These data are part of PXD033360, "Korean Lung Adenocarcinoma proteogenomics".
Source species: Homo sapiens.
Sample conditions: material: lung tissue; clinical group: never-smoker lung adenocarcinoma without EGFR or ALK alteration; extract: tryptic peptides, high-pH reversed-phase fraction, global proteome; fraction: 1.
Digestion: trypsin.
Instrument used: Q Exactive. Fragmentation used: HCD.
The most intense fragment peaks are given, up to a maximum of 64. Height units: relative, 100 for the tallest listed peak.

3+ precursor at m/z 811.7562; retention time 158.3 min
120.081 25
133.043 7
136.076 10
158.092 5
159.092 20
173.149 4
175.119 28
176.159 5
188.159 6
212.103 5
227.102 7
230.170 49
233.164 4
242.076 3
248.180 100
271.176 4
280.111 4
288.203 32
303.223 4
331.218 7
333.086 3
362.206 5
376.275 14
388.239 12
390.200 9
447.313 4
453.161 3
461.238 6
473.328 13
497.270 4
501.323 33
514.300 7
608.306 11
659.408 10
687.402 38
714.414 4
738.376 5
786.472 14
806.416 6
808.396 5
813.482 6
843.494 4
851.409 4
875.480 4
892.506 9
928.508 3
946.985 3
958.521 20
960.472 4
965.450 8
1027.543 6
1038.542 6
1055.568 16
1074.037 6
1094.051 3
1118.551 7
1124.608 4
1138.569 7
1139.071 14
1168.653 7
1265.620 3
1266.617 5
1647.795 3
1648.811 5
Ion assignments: y1 175.119, y2 288.203, y4 514.300, y6 714.414, y7 813.482, y8 928.508, b1 390.200, b2 461.238, b3 608.306, b5 851.409, b6 965.450, y1-NH3 158.092, y2-NH3 271.176, y4-NH3 497.270, y10-NH3 1124.608, a1 362.206, imm F 120.081, imm C(cam) 133.043, imm W 159.092, intact tag 230.170
Ranking:
- [TMT6plex]-C[Carbamidomethyl]AFWGNVEVGRDVTVPELR	0.99
Mods: a TMT 6/10/11-plex tag on the N-terminus and carbamidomethylation on C1; Molecular formula: C105[13C]4H170N29[15N]O31S; Calculated monoisotopic mass: 2432.2474 Da; Precursor mass error: -0.2 ppm; Matched intensity: 35%; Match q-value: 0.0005; Protein match: NADPH:adrenodoxin oxidoreductase, mitochondrial (FDXR, P22570); Protein positions: 105-123; Taxon: Homo sapiens